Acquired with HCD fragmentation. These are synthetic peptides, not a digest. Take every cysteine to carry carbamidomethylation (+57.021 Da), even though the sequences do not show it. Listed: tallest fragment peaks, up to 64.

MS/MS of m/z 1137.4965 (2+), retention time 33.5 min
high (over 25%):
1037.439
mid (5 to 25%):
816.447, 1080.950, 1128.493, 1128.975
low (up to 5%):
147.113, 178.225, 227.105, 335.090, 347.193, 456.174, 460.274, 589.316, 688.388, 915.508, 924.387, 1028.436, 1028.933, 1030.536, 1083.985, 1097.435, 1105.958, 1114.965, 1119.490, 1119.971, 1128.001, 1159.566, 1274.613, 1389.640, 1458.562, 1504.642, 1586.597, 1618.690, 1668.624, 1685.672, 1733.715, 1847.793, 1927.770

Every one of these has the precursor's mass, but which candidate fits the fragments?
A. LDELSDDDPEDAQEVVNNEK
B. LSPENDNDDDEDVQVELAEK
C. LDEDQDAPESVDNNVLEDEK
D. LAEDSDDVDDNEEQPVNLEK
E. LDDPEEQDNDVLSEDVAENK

The peptide is LSPENDNDDDEDVQVELAEK (B). A count of matched b and y ions gives 3 for A, 22 for B, 2 for C, 2 for D and 2 for E.

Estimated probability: 0.99
Peaks accounted for: y1 (147.113); y3 (347.193); y4 (460.274); y5 (589.316); y6 (688.388); y7 (816.447); y8 (915.508); y16(2+) (924.387); y18-18(2+) (1028.436); y18-17(2+) (1028.933); y9 (1030.536); y18(2+) (1037.439); y19(2+) (1080.950); p-18(2+) (1128.493); p-17(2+) (1128.975); y10 (1159.566); y11 (1274.613); y12 (1389.640); b13 (1458.562); y13 (1504.642); b14 (1586.597); y14 (1618.690); b15-17 (1668.624); b15 (1685.672); y15 (1733.715); y16 (1847.793); b17 (1927.770)